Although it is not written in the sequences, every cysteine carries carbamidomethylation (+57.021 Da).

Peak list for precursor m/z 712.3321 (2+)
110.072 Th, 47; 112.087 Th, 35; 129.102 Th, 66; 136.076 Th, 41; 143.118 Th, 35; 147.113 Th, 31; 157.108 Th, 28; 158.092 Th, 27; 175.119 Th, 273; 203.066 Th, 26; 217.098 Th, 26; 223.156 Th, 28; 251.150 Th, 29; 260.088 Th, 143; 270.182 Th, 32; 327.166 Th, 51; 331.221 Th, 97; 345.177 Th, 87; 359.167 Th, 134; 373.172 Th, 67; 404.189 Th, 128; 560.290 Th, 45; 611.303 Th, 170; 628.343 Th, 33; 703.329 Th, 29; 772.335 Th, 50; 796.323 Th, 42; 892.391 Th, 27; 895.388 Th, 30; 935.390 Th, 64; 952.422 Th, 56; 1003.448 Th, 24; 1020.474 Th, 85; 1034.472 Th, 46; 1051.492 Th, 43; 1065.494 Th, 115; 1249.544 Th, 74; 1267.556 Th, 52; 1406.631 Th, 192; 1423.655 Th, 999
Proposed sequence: RSDGIVYGGDNDR
P(correct): 0.98
Modifications: none; Mass error: +0.6 ppm; Matched intensity: 66%; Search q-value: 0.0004
Peak identities:
* 175.12 = y1
* 404.19 = y3
* 796.32 = y7
* 895.39 = y8
* 1065.49 = y10
* 1267.56 = y12
* 359.17 = b3
* 628.34 = b6
* 1020.47 = b10
* 1249.54 = b12
* 157.11 = y1-H2O
* 158.09 = y1-NH3
* 1003.45 = b10-NH3
* 703.33 = prec-H2O^2
* 1423.66 = prec
* 260.09 = internal SDG
* 270.18 = internal GIV
* 373.17 = internal SDGI
* 112.09 = imm(R-NH3)
* 136.08 = imm(Y)

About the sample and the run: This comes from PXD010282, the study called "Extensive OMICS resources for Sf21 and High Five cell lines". The study covers Spodoptera frugiperda and Trichoplusia ni. The digest was prepared with trypsin. The peak lists were processed by MaxQuant, which moves fragments of known charge to their 1+ m/z.